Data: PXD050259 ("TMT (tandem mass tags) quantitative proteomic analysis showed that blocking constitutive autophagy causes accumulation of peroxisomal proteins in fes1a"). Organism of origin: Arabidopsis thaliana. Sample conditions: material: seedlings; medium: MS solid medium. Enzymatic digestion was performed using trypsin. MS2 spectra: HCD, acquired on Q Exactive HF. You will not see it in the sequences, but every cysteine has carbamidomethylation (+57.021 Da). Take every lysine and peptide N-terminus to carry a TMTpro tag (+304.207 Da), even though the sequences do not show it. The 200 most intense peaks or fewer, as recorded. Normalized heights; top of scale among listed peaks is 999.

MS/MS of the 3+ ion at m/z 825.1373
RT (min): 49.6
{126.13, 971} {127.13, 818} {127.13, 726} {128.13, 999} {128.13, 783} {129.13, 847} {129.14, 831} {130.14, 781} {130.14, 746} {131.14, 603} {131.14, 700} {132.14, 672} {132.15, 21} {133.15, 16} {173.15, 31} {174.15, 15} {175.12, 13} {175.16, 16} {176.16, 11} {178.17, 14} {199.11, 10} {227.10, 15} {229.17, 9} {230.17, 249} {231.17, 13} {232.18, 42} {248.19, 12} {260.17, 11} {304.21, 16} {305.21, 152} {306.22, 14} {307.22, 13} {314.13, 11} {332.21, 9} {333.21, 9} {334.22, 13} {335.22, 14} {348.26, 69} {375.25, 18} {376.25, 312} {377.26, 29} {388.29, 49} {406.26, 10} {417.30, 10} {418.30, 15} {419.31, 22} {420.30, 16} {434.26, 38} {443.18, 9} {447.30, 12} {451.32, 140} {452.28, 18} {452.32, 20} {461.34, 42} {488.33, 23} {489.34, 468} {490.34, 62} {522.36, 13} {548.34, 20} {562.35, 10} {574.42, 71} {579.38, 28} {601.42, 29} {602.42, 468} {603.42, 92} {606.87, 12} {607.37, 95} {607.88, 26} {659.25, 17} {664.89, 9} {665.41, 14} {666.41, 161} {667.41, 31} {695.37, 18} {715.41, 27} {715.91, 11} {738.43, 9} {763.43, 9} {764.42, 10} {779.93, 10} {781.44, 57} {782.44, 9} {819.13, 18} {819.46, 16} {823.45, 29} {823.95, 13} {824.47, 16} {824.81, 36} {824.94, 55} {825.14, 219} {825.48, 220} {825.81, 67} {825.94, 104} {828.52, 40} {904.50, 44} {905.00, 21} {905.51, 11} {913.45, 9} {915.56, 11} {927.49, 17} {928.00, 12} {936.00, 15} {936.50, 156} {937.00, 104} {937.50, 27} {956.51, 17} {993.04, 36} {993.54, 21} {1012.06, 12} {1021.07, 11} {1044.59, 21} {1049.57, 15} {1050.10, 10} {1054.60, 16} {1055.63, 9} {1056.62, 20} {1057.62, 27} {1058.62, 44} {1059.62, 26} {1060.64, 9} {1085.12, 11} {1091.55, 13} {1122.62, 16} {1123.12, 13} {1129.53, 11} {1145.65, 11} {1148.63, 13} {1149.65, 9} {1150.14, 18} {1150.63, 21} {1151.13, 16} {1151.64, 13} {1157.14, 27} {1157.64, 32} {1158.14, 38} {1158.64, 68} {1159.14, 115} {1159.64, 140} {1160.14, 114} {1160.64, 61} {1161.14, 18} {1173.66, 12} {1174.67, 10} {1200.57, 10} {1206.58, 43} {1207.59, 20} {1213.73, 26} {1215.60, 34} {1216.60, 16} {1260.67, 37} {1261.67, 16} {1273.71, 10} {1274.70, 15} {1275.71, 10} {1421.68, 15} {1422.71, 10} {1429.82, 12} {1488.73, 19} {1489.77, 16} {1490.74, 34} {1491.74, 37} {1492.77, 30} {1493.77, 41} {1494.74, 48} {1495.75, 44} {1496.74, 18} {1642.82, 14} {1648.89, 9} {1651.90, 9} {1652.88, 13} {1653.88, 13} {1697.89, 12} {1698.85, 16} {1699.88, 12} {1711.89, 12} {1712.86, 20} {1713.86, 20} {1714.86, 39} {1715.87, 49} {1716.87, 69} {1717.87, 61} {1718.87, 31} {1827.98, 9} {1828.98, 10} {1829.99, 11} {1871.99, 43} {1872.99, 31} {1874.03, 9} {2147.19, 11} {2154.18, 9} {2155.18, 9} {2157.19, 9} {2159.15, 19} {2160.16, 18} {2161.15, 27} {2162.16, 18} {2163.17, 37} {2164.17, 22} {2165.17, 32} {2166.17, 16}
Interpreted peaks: 451.32 y1 | 579.38 y2 | 666.41 y3 | 781.44 y4 | 1213.73 y5 | 607.37 y5++ | 664.89 y6++ | 1429.82 y7 | 715.41 y7++ | 779.93 y8++ | 823.45 y9++ | 1871.99 y11 | 936.50 y11++ | 993.04 y12++ | 1049.57 y13++ | 376.25 b1 | 489.34 b2 | 602.42 b3 | 828.52 b5 | 915.56 b6 | 1044.59 b7 | 1260.67 b9 | 904.50 b11++ | 1012.06 b13++ | 562.35 y2-NH3 | 763.43 y4-H2O | 764.42 y4-NH3 | 927.49 y11-H2O++ | 348.26 a1 | 461.34 a2 | 574.42 a3 | 819.13 p-H2O+++ | 825.14 p+++ | 199.11 internal-PE-CO | 227.10 internal-PE | 314.13 internal-PES | 443.18 internal-PESE | 548.34 internal-DK | 659.25 internal-PESETD | 305.21 whole tag | 126.13 tag reporter | 127.13 tag reporter | 127.13 tag reporter | 128.13 tag reporter | 128.13 tag reporter | 129.13 tag reporter | 129.14 tag reporter | 130.14 tag reporter | 130.14 tag reporter | 131.14 tag reporter | 131.14 tag reporter | 132.14 tag reporter | 132.15 tag reporter | 133.15 tag reporter | 306.22 whole tag M+1 | 377.26 b1 M+1 | 452.32 y1 M+1 | 490.34 b2 M+1 | 603.42 b3 M+1 | 607.88 y5++ M+1 | 667.41 y3 M+1 | 715.91 y7++ M+1 | 782.44 y4 M+1 | 819.46 p-H2O+++ M+1 | 823.95 y9++ M+1 | 825.48 p+++ M+1 | 825.81 p+++ M+2 | 905.00 b11++ M+1 | 937.00 y11++ M+1 | 937.50 y11++ M+2 | 993.54 y12++ M+1 | 1261.67 b9 M+1 | 1872.99 y11 M+1
Proposed peptides:
#1 ALLPESETDKDSQK (prob. 99%)
Chemical formula: C89[13C]21H184N20[15N]6O36 | Calculated mass: 2472.3893 Da | Mass error: +0.3 ppm | Bonds covered: 12 of 13 | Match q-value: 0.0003 | Residues whose order the peaks leave open: P4-E5
Probably co-isolated: FQDSMSEAK (2+, m/z 825.94): 522.36 y2 | 695.37 b3 | 738.43 y4 | 913.45 b5 | 956.51 y6